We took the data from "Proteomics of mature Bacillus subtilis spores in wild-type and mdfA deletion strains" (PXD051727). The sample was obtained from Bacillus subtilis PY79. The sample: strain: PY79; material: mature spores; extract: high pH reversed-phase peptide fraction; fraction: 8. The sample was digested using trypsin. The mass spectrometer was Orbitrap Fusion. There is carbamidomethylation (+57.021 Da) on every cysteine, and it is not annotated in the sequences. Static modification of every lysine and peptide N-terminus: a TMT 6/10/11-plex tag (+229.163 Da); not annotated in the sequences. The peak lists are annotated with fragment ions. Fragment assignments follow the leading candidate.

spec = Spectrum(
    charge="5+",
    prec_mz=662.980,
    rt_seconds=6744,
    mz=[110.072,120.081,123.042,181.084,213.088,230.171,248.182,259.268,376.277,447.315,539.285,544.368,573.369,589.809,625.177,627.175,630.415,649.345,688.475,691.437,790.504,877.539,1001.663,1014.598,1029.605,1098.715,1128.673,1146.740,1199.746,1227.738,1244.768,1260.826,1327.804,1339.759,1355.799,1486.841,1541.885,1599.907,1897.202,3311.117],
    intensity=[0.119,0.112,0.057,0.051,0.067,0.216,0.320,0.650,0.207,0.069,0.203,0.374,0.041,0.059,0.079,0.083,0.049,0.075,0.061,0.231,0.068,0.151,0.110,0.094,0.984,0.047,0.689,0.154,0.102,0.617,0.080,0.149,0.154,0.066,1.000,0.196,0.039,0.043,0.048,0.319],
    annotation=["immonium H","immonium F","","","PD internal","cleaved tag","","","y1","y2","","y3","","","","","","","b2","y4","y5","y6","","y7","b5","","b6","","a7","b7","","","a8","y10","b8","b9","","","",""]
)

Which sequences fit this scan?
TKPEDVVQMLLSATPDLHSVFPAK
Confidence: 99%

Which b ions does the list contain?
b2, b5, b6, b7, b8 and b9.